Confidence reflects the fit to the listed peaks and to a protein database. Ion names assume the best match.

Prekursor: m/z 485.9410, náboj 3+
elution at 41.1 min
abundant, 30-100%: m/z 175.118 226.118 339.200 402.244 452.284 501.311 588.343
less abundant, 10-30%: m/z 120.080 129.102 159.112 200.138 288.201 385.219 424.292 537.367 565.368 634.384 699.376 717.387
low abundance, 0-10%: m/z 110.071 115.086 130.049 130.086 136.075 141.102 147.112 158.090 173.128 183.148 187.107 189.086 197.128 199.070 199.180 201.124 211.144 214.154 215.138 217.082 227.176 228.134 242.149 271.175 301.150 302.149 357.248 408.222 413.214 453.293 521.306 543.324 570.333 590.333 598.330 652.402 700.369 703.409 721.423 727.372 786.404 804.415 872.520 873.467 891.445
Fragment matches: y5 at 588.343, y3 at 402.244, b3 at 339.200, b4 at 452.284, y4 at 501.311, internal-PQ at 226.118, y1 at 175.118, internal-SV-CO at 159.112, y6 at 717.387, y2 at 288.201, y3-NH3 at 385.219, internal-NL-CO at 200.138, b5 at 565.368, a4 at 424.292, y6-H2O at 699.376, b6-H2O at 634.384, internal-SE-H2O at 199.070, y7 at 804.415, y8 at 891.445, y2-NH3 at 271.175, b6 at 652.402, internal-NL at 228.134, a2 at 183.148, internal-SE at 217.082, internal-SV at 187.107, b2 at 211.144, internal-LS-CO at 173.128, y5-H2O at 570.333, internal-SVN at 301.150, internal-LL-CO at 199.180, y7-H2O at 786.404, internal-LL at 227.176, internal-LS at 201.124, y1-NH3 at 158.090, internal-QL-CO at 214.154, internal-QL at 242.149, b7-H2O at 721.423, internal-SE-CO at 189.086
Matches:
1. LPQLLSSESVNLR, probability 0.99
Modifications: none; Calculated mass: 1454.8093 Da; Precursor mass error: -5.6 ppm; Intensity explained: 78%; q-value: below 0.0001; Observed mass: 1454.801 Da; Order not fixed by the main ion series: L1-P2

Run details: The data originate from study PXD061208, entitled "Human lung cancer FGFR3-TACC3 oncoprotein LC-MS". Derived from Homo sapiens. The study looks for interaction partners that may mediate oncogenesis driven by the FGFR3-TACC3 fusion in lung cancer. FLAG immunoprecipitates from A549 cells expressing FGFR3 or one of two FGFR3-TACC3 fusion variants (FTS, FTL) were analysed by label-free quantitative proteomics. The sample: strain: A549; material: cell lysate immunoprecipitate; extract: anti-FLAG immunoprecipitation. The protease here was trypsin. Instrument: Orbitrap Exploris 480; fragmentation: HCD.